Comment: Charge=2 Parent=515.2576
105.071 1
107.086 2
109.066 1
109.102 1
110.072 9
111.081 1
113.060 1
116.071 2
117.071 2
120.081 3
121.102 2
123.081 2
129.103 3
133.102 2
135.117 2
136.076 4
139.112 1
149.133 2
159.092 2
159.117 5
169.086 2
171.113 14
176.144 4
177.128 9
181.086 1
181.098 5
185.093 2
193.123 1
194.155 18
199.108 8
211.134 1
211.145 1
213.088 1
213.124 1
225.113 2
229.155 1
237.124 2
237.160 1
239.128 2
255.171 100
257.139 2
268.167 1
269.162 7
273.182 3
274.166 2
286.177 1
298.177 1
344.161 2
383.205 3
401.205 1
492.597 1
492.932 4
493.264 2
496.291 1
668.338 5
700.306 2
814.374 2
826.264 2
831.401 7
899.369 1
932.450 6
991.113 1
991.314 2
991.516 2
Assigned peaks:
y2 +HL: 269.162
y3 +N: 383.205
y4 +L: 496.291
y6 +GD: 668.338
y7 +Y: 831.401
y8 +T: 932.450
b2 +PT: 199.108
y7-NH3: 814.374
b2-H2O: 181.098
b3-H2O: 344.161
a2: 171.113
H immonium: 110.072
Y immonium: 136.076
Sequence: PTYGDLNHL, probability 99%
Modifications: none; Monoisotopic mass: 1028.4927 Da; Explained intensity: 25%; Cleavages seen: 6 of 8; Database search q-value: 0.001

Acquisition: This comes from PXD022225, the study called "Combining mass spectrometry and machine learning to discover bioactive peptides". The sample analysed here came from Mus musculus. Recorded for this sample: material: brain; strain: C57BL/KS; genotype: Lepr db/+; health: lean control; time: age 15 weeks. Protease digestion: not performed. Fragmentation = HCD.